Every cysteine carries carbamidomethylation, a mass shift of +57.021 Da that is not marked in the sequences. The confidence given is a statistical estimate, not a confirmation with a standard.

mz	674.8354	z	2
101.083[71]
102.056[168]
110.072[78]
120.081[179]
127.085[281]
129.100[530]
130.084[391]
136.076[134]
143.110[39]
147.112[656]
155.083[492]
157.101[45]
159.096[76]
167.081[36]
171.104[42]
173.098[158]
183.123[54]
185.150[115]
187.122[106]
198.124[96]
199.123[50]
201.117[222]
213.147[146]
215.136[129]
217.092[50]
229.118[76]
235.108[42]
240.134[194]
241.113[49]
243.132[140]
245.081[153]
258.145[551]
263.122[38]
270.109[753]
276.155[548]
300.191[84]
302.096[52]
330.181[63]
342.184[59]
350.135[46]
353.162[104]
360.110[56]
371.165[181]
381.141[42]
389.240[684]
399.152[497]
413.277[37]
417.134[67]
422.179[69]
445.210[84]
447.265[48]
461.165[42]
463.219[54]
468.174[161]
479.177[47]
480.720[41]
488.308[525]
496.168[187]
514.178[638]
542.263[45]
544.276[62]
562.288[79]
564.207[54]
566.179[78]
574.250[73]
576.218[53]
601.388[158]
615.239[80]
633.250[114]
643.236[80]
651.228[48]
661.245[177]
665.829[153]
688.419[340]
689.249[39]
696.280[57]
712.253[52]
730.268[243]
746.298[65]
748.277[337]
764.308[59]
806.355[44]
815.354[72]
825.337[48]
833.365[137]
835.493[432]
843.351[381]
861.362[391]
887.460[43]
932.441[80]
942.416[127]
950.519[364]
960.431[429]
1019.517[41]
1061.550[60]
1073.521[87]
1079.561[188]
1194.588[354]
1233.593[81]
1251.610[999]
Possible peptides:
#1 PGDEDFSIVLEK: very high, 99%
Modifications: none
Formula: C60H93N13O22
Monoisotopic mass: 1347.6558 Da
Precursor error: +0.3 ppm
Intensity explained: 73%
Backbone bonds with an ion: 11 of 11
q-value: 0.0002
Protein match: IgGFc-binding protein (FCGBP, Q9Y6R7)
Position in protein: 4890-4901
Order taken from the database: none
Peak identities:
* 1251.610 = y11
* 270.109 = b3
* 389.240 = y3
* 147.112 = y1
* 514.178 = b5
* 258.145 = y2-18
* 276.155 = y2
* 488.308 = y4
* 399.152 = b4
* 155.083 = b2
* 835.493 = y7
* 960.431 = b9
* 861.362 = b8
* 130.084 = y1-17
* 843.351 = b8-18
* 950.519 = y8
* 1194.588 = y10
* 688.419 = y6
* 748.277 = b7
* 127.085 = a2
* 730.268 = b7-18
* 1079.561 = y9
* 496.168 = b5-18
* 120.081 = F immonium
* 661.245 = b6
* 102.056 = E immonium
* 601.388 = y5
* 665.829 = precursor-18^2+
* 243.132 = internal LE
* 833.365 = a8
* 942.416 = b9-18
* 633.250 = a6
* 1073.521 = b10
* 300.191 = internal SIV
* 1233.593 = y11-18
* 932.441 = a9
* 643.236 = b6-18
* 1061.550 = y9-18
* 463.219 = internal DFSI
* 302.096 = internal GDE
* 479.177 = internal EDFS
* 350.135 = internal DFS
* 235.108 = internal FS
* 381.141 = b4-18
* 413.277 = internal SIVL

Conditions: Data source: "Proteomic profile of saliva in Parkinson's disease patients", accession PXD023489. The sample derives from Homo sapiens. Experimental condition: material: saliva. Cleaved with trypsin. Recorded on Q Exactive.